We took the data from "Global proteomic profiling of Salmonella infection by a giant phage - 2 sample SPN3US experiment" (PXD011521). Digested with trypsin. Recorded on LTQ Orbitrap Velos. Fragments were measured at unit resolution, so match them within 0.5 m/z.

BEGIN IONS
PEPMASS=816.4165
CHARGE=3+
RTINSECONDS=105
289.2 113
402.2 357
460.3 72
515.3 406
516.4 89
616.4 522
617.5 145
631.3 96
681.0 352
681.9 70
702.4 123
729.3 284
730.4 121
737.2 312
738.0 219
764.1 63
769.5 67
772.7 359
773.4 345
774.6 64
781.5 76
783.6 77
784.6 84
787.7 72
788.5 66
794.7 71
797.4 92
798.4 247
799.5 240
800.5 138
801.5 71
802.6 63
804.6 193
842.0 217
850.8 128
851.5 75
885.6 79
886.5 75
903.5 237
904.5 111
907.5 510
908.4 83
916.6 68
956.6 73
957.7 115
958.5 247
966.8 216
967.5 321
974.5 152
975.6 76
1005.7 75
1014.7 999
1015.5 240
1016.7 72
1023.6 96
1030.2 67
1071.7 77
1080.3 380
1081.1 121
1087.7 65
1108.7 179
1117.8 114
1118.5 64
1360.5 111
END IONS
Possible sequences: {"NVNADM(ox)ATGEIEVLASSLTIINR": "probable"}
Mods: oxidation on M6
Formula: C102H175N29O38S
Intensity explained: 63%
Bond coverage: 11 of 22
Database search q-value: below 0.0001
Fragment annotation:
| m/z | ion |
|---|---|
| 289.2 | y2 |
| 402.2 | y3 |
| 515.3 | y4 |
| 616.4 | y5 |
| 729.3 | y6 |
| 903.5 | y8 |
| 974.5 | y9 |
| 1087.7 | y10 |
| 967.5 | y18++ |
| 1117.8 | y21++ |
| 631.3 | b12++ |
| 1360.5 | b13 |
| 681.0 | b13++ |
| 737.2 | b14++ |
| 772.7 | b15++ |
| 916.6 | b18++ |
| 1023.6 | b20++ |
| 1080.3 | b21++ |
| 798.4 | y7-H2O |
| 956.6 | y9-H2O |
| 1108.7 | y21-H2O++ |
| 850.8 | b17-H2O++ |
| 907.5 | b18-H2O++ |
| 1014.7 | b20-H2O++ |
| 516.4 | y4 M+1 |
| 617.5 | y5 M+1 |
| 730.4 | y6 M+1 |
| 904.5 | y8 M+1 |
| 975.6 | y9 M+1 |